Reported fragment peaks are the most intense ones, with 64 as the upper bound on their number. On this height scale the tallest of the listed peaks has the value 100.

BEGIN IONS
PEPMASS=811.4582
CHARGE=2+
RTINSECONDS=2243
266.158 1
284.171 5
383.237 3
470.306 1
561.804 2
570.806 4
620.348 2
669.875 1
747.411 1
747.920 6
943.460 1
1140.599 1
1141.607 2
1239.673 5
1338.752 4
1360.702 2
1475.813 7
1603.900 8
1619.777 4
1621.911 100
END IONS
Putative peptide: LTVRPTWNTAVVHK [highly likely, 90%]
Theoretical neutral mass: 1620.9100 Da; Protein: Zona pellucida sperm-binding protein 3 (si:ch211-67f13.7, A0A8C9X1A7); Observed mass: 1620.902 Da
Explained peaks: 266.158 is y2-H2O, 284.171 is y2, 383.237 is y3, 470.306 is b4, 561.804 is b10-H2O++, 570.806 is b10++, 620.348 is b11++, 669.875 is b12++, 1140.599 is b10, 1239.673 is b11, 1338.752 is b12, 1475.813 is b13, 1621.911 is prec

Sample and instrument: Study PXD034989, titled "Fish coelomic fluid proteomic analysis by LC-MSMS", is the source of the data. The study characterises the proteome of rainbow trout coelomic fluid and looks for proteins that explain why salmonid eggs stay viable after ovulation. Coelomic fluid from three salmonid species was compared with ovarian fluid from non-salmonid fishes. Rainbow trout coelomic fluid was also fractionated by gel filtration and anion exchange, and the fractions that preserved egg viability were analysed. Proteolytic enzyme: trypsin. The measurements were made on timsTOF Pro.